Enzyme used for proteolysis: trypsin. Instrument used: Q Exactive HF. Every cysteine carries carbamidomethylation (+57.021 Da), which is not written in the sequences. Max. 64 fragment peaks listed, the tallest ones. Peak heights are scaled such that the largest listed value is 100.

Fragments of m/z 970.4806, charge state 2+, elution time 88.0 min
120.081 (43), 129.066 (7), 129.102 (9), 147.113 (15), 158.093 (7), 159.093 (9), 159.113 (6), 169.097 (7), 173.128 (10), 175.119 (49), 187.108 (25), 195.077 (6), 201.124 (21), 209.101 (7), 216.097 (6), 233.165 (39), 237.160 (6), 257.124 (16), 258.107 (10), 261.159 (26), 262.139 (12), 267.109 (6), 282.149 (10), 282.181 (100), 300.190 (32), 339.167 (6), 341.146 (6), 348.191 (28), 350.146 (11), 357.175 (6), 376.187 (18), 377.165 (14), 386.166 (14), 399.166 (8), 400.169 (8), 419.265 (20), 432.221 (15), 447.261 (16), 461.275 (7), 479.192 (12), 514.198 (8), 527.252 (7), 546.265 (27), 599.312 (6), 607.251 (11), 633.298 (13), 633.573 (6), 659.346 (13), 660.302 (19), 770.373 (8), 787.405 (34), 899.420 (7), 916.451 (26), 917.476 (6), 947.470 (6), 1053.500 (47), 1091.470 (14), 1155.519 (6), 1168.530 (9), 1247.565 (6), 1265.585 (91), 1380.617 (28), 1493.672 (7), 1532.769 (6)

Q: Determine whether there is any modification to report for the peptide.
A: No, none.

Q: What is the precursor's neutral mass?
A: From (m/z − 1.00728) × 2 we get 1938.947 Da.

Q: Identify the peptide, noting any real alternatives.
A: VSLFIDPDHEQINAADR, 99%

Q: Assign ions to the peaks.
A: 120.081 is immonium F | 158.093 is y1-NH3 | 159.113 is a2 | 169.097 is b2-H2O | 173.128 is internal SL-CO | 175.119 is y1 | 187.108 is b2 | 201.124 is internal SL | 233.165 is internal LF-CO | 257.124 is internal NAA | 258.107 is internal EQ | 261.159 is internal LF | 267.109 is internal HE | 282.181 is b3-H2O | 300.190 is b3 | 348.191 is internal SLF | 350.146 is internal PDH | 376.187 is internal FID | 419.265 is a4 | 432.221 is y4 | 447.261 is b4 | 461.275 is internal SLFI | 479.192 is internal PDHE | 527.252 is y9^2+ | 546.265 is y5 | 607.251 is internal PDHEQ | 633.298 is y11^2+ | 659.346 is y6 | 770.373 is y7-NH3 | 787.405 is y7 | 899.420 is y8-NH3 | 916.451 is y8 | 1053.500 is y9 | 1168.530 is y10 | 1247.565 is y11-H2O | 1265.585 is y11 | 1380.617 is y12

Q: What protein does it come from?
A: Pyridoxine 5'-phosphate synthase (pdxJ, B4F044, Proteus mirabilis), residues 130 to 146.